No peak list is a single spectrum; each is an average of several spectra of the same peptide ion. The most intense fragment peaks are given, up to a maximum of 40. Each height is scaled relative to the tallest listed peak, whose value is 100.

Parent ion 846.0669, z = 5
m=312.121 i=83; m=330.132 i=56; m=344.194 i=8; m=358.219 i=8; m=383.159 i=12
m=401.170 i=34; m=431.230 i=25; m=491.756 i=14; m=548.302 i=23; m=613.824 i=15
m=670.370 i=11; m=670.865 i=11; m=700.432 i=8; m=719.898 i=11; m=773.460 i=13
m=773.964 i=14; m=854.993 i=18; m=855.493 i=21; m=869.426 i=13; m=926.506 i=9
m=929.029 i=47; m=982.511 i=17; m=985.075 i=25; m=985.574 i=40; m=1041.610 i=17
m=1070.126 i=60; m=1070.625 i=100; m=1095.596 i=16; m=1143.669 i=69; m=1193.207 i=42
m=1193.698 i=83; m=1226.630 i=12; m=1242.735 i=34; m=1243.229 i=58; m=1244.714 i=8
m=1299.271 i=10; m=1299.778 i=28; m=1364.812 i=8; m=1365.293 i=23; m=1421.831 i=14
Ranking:
1. AATGAPAQGSPM(+15.99)SLILM(+15.99)LVVFGLIFYFMILRPQQKRTK (confidence 0.60)
2. other (confidence 0.40)
Peak annotations: int MIL = 358.219, y12^2+ = 773.460, y12^2+ 13C = 773.964, y13^2+ = 854.993, y13^2+ 13C = 855.493, y15^2+ = 985.075, y15^2+ 13C = 985.574, y17^2+ = 1070.126, y17^2+ 13C = 1070.625, y18^2+ = 1143.669, y19^2+ = 1193.207, y19^2+ 13C = 1193.698, y20^2+ = 1242.735, y20^2+ 13C = 1243.229, y21^2+ = 1299.271, y21^2+ 13C = 1299.778

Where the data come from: The sample originates from Escherichia coli. Fragmented by HCD.